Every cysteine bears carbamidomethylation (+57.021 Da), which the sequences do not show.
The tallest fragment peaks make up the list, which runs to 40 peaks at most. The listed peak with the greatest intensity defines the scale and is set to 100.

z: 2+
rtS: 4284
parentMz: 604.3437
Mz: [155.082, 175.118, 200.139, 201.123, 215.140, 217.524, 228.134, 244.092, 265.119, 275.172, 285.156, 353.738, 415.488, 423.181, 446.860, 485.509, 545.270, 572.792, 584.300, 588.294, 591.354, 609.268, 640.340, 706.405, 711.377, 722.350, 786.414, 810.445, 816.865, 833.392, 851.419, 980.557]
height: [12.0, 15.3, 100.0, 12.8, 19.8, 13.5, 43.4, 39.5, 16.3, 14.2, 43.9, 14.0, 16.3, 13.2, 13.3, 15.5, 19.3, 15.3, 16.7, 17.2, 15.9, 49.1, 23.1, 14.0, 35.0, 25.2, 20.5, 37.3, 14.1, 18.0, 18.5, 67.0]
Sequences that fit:
- NIGIVAHIDAGK, probability 0.75
- NLGIVAHIDAGK, probability 0.25
I/L variants: identical fragment masses.
Fragment matches for the first candidate: 200.139 (a2); 228.134 (b2); 244.092 (internal-DAG); 275.172 (y3); 285.156 (b3); 640.340 (y6); 711.377 (y7); 810.445 (y8); 980.557 (y10)

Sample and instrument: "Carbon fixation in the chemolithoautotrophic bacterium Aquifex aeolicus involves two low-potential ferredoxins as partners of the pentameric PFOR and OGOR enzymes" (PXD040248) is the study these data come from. Biological source: Aquifex aeolicus. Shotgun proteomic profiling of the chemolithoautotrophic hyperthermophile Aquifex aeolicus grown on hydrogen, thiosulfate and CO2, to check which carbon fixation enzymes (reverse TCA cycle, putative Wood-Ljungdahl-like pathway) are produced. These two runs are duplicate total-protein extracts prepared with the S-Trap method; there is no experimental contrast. Sample conditions: strain: VF5; material: cells; medium: SME mineral medium with H2/CO2 and thiosulfate; time: late exponential phase; extract: soluble fraction. Proteins were cut into peptides with trypsin. Acquired on Q Exactive with HCD.